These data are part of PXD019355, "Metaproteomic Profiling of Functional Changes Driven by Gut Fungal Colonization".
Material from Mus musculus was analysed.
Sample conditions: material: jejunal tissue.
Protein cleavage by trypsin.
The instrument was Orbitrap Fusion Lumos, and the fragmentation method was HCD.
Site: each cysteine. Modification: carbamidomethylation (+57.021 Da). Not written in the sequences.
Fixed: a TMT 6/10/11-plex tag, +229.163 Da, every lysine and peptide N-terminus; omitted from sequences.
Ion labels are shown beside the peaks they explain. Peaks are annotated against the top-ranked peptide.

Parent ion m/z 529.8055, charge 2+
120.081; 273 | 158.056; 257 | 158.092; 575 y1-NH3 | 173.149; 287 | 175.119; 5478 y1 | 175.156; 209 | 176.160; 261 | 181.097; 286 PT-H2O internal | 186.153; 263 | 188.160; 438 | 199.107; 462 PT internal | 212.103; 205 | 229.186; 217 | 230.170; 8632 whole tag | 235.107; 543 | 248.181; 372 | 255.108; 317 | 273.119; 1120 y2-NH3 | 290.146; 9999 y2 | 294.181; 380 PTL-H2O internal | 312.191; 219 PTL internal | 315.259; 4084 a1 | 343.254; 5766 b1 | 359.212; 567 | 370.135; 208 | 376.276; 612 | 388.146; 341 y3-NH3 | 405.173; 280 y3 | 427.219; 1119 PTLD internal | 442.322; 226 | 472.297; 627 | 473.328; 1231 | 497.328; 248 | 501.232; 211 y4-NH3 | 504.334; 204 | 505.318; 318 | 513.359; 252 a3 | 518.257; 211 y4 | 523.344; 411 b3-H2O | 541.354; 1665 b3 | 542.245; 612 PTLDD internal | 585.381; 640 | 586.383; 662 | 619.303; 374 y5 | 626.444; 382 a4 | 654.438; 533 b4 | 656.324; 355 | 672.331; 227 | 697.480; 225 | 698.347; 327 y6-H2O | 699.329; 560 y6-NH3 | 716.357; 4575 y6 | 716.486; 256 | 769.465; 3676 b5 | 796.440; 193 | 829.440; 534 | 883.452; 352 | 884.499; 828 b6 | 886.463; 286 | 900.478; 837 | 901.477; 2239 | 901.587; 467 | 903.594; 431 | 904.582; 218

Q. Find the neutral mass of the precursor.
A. Evaluating 2 × (m/z − 1.00728) gives 1057.596 Da.

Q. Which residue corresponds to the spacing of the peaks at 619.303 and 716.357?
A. The gap amounts to 97.054; the matching residue is proline (P) at residue mass 97.053.

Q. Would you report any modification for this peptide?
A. No.

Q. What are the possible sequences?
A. LPTLDDR [0.99]

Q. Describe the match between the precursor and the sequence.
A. Calculation gives m/z 529.8058, hence an error of -0.6 ppm.

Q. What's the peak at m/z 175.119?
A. The ion y1 gives the peak at m/z 175.119; it corresponds to the last residue (R), charge 1+.